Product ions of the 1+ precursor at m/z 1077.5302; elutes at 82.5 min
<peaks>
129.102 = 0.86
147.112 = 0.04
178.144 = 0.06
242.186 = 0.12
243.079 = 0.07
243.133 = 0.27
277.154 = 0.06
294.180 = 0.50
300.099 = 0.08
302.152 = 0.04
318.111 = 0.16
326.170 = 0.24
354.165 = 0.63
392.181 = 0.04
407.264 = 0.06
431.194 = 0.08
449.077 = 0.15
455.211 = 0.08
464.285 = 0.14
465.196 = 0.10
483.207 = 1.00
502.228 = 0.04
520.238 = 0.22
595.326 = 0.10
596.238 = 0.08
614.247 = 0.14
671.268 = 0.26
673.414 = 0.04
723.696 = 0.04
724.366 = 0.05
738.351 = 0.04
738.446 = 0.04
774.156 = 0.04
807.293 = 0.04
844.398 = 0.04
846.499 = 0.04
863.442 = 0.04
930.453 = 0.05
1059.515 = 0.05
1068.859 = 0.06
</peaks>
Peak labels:
mz,ion
294.180,y2
407.264,y3
464.285,y4
595.326,y5
724.366,y6
354.165,b3
483.207,b4
614.247,b5
671.268,b6
465.196,b4-18
596.238,b5-18
326.170,a3
455.211,a4
1059.515,parent-18
242.186,int(LK)
243.133,int(EI)
300.099,int(EMG-18)
302.152,int(MGL)
318.111,int(EMG)
431.194,int(IEMG)
Assignment: [-17.0265]-QEIEMGLKF
Est. probability: 99%
Chemical formula: C49H76N10O15S; Calculated mass: 1076.5212 Da; Precursor error: +1.6 ppm; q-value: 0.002; Taxon: Homo sapiens; Precursor neutral mass: 1076.523 Da

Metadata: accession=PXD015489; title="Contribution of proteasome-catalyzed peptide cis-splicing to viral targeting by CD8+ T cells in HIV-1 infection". The sample was taken from Homo sapiens. Conditions of this sample: strain: C8166; material: T cell line cells; treatment: uninfected; extract: HLA class I-bound peptides (W6/32 immunoprecipitation). Prep note: protease digestion skipped. Instrument of acquisition: Orbitrap Fusion Lumos.